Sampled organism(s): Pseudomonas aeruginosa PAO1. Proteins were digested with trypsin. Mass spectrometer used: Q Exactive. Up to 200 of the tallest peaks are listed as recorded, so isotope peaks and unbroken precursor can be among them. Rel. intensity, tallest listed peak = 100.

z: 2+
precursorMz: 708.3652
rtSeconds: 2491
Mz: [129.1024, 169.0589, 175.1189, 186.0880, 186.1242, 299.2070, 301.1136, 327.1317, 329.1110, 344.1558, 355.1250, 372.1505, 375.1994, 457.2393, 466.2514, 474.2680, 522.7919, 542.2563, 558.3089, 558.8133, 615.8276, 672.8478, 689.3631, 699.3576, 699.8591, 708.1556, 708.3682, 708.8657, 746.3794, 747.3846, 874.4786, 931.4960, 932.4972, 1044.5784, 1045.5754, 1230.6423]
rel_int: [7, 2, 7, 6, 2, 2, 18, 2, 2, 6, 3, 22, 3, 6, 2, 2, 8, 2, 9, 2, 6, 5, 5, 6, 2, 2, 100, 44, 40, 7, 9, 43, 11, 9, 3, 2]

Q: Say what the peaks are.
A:
* 175.1189 = y1
* 375.1994 = y3
* 474.2680 = y4
* 689.3631 = y7
* 746.3794 = y8
* 874.4786 = y9
* 931.4960 = y10
* 466.2514 = y10(2+)
* 1044.5784 = y11
* 522.7919 = y11(2+)
* 558.3089 = y12(2+)
* 1230.6423 = y13
* 615.8276 = y13(2+)
* 672.8478 = y14(2+)
* 186.0880 = b2
* 301.1136 = b3
* 372.1505 = b4
* 542.2563 = b6
* 457.2393 = y4-NH3
* 169.0589 = b2-NH3
* 355.1250 = b4-NH3
* 344.1558 = a4
* 699.3576 = precursor-H2O(2+)
* 708.3682 = precursor(2+)
* 186.1242 = internal-GK
* 299.2070 = internal-LGK
* 558.8133 = y12(2+) iso1
* 699.8591 = precursor-H2O(2+) iso1
* 708.8657 = precursor(2+) iso1
* 747.3846 = y8 iso1
* 932.4972 = y10 iso1
* 1045.5754 = y11 iso1

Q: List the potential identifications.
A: ANDALGKGGSAVAER
Conf.: 99%
Also possible: none close

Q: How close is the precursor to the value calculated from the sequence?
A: Error -0.4 ppm vs. calculated m/z 708.3655.